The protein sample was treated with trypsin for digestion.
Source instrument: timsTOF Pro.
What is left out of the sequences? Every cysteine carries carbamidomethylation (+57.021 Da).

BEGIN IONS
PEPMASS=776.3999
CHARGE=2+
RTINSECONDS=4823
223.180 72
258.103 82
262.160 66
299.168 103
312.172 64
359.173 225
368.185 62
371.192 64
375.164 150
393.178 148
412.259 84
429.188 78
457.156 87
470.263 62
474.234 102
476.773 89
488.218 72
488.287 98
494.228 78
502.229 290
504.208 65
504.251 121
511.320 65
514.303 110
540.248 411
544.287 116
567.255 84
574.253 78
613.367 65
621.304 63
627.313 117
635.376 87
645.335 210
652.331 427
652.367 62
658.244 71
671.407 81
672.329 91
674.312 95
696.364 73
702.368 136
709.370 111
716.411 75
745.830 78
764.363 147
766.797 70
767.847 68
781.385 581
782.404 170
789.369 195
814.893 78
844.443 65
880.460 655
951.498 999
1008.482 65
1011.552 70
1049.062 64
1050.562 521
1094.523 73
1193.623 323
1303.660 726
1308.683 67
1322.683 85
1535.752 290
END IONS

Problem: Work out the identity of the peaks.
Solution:
951.50	y8
880.46	y7
781.39	y6
1050.56	y9
540.25	y4
502.23	b4
645.34	y11-H2O++
375.16	y3-H2O
393.18	y3
764.36	y6-NH3
702.37	y12-NH3++
299.17	int AVQ
474.23	a4
488.29	int VQLF
672.33	b6
371.19	int IQE

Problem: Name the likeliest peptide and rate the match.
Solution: MIQEVAVQLFMDK - almost certain

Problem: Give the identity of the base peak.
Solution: That peak, m/z 951.498, is y8: the last 8 residues (AVQLFMDK), charge 1+.

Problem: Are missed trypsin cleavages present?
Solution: None.